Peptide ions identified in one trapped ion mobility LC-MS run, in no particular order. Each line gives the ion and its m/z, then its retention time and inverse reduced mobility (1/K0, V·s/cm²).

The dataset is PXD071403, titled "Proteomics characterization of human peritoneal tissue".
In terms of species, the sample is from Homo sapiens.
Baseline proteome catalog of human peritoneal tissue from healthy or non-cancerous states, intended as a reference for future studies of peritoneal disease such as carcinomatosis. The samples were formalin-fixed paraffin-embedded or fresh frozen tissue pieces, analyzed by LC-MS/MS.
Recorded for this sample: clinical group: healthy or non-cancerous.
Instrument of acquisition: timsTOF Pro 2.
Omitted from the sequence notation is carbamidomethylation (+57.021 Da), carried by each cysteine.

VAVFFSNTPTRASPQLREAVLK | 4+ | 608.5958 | 23.1 min | 0.857
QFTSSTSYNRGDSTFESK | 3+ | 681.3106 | 10.6 min | 0.848
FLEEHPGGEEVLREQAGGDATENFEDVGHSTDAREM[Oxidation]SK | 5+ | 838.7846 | 19.0 min | 1.002
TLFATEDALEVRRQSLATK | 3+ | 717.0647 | 20.2 min | 0.960
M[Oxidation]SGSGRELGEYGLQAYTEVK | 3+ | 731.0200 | 21.1 min | 0.967
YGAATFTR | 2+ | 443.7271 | 9.4 min | 0.753
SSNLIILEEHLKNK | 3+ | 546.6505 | 18.5 min | 0.787
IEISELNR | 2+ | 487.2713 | 15.0 min | 0.800
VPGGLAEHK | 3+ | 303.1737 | 4.7 min | 0.650
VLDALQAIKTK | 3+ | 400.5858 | 17.9 min | 0.737
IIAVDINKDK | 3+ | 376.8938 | 11.2 min | 0.708
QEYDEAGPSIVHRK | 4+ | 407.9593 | 7.9 min | 0.693
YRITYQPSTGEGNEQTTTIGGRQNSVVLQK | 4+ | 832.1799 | 16.5 min | 0.970
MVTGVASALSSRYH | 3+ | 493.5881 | 16.6 min | 0.824
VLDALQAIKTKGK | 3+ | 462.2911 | 13.9 min | 0.745
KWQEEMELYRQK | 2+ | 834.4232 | 13.5 min | 1.062